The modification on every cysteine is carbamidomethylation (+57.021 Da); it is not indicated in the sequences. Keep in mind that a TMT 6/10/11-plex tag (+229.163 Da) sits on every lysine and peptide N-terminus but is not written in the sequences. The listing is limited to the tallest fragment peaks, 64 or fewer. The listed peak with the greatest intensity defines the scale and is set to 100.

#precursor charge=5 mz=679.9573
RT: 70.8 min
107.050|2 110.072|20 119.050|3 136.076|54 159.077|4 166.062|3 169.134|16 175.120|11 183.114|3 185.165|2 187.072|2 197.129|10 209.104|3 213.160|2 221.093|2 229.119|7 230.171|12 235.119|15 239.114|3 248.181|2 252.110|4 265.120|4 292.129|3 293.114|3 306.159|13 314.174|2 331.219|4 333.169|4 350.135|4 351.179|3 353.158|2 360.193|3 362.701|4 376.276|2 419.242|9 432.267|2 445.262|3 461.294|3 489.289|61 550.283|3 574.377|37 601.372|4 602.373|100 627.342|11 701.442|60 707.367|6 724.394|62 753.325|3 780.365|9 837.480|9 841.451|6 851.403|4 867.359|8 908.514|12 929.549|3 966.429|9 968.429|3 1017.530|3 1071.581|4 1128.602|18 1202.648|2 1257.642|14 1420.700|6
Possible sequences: {"TTGIVLDAGDGVTHNVPVYEGYALPHAIMR": "99%"}
Modified residues: only the fixed ones; Elemental formula: C149[13C]4H240N39[15N]O45S; Calculated mass: 3394.7547 Da; Mass error: -1.3 ppm; Matched intensity: 90%; Cleavages seen: 17 of 29; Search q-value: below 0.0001
Peak labels:
mz,ion
175.120,y1+
306.159,y2+
419.242,y3+
627.342,y5+
314.174,y5++
724.394,y6+
362.701,y6++
837.480,y7+
908.514,y8+
1071.581,y9+
1128.602,y10+
1257.642,y11+
1420.700,y12+
331.219,b1+
432.267,b2+
489.289,b3+
602.373,b4+
701.442,b5+
929.549,b7+
707.367,y6-NH3+
461.294,a3+
574.377,a4+
159.077,internal-TG
169.134,internal-VP-CO
185.165,internal-IV-CO
187.072,internal-DA
197.129,internal-VP
209.104,internal-HA
213.160,internal-IV
221.093,internal-GY
229.119,internal-LD
235.119,internal-PH
239.114,internal-TH
252.110,internal-HN
265.120,internal-YE-CO
292.129,internal-GYA
293.114,internal-YE
350.135,internal-YEG
351.179,internal-HNV
353.158,internal-THN
360.193,internal-PVY
550.283,internal-PHAIM
110.072,H immonium
136.076,Y immonium
230.171,intact tag

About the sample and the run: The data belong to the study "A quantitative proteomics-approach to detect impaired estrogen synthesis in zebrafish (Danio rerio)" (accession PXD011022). Source species: Danio rerio. Sample conditions: material: testis; time: 21 days exposure. Protein digestion was performed with trypsin. The instrument in this experiment was Q Exactive.